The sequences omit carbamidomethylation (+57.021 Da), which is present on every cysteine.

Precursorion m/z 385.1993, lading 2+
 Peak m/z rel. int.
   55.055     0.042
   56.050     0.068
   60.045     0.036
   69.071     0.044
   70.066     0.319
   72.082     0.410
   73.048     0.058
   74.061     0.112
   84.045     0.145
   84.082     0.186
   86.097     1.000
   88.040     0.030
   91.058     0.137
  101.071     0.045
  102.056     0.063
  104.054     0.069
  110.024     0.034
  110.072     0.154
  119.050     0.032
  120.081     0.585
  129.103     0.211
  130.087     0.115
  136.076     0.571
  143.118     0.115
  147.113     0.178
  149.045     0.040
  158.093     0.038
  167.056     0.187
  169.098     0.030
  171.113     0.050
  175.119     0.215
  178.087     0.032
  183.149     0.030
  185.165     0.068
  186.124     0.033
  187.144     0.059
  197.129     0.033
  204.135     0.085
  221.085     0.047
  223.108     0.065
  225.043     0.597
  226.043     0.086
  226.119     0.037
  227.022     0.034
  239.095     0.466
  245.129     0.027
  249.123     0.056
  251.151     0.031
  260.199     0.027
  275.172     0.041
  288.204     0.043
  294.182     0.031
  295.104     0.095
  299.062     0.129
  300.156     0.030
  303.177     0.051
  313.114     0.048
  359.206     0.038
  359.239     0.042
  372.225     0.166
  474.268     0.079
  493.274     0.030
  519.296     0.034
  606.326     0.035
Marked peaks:
60.045  imm. S
70.066  imm. P
84.082  imm. K-NH3
120.081  imm. F
129.103  y1-H2O
130.087  y1-NH3
136.076  imm. Y
147.113  y1
186.124  y2-H2O
204.135  y2
223.108  a2
226.119  int PAG
275.172  y3
372.225  y4
519.296  y5
606.326  y6
Proposed sequence: YSFPAGK, confident
Modifications: none
Precursor mass error: +4.4 ppm
Bond coverage: 6 of 6
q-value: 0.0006
Precursor neutral mass: 768.384 Da
Order taken from the database: none

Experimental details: Proteins were cut into peptides with trypsin. Fragmentation | HCD.